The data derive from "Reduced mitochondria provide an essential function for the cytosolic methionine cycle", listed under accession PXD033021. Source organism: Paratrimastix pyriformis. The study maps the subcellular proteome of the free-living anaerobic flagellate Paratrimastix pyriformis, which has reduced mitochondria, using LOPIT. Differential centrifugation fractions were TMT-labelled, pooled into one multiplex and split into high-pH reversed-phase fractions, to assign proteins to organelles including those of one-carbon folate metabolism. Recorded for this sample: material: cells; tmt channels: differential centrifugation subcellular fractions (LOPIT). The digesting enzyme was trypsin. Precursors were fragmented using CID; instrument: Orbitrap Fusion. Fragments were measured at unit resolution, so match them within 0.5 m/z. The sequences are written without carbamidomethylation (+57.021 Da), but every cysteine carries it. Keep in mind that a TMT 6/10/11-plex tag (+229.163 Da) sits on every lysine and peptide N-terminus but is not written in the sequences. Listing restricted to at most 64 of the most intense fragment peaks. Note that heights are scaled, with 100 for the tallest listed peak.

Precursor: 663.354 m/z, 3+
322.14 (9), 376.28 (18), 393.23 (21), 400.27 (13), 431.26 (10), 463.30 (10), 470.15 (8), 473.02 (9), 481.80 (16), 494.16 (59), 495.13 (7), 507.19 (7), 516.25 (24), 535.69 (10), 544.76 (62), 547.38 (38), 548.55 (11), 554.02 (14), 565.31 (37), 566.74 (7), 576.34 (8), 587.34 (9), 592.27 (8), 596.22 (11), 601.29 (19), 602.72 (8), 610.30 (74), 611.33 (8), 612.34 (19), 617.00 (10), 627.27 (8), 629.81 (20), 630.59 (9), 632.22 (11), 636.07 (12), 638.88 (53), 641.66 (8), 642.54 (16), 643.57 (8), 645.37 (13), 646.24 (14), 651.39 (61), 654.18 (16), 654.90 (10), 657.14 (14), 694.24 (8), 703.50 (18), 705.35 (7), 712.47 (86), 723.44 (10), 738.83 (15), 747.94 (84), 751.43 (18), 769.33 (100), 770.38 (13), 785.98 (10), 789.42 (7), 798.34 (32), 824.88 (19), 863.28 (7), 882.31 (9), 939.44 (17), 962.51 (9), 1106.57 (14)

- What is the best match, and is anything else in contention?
  VAFISGGTSGIGFATAM[Oxidation]R [almost certain]

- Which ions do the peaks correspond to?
  769.33 (y7); 712.47 (y6 or b13++); 747.94 (b14++); 610.30 (b11++); 544.76 (b10-H2O++); 494.16 (y4); 638.88 (b12++); 547.38 (b3); 565.31 (y5); 798.34 (b15++); 393.23 (y3); 751.43 (y7-H2O); 703.50 (b13-H2O++); 939.44 (y9); 642.54 (b4-H2O); 554.02 (b10++); 1106.57 (b10); 770.38 (y7 M+1); 400.27 (b2); 548.55 (b3 M+1); 962.51 (b8); 882.31 (y8); 322.14 (y2); 643.57 (b4-H2O M+1); 470.15 (y9++); 789.42 (b15-H2O++); 495.13 (y4 M+1)

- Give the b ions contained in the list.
  b2, b3, b8, b10, b11, b12, b14 and b15.

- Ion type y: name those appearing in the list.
  y2, y3, y4, y5, y7, y8 and y9.

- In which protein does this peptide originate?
  Oxidoreductase (PAPYR_10855, A0ABQ8U529), residues 33 to 50.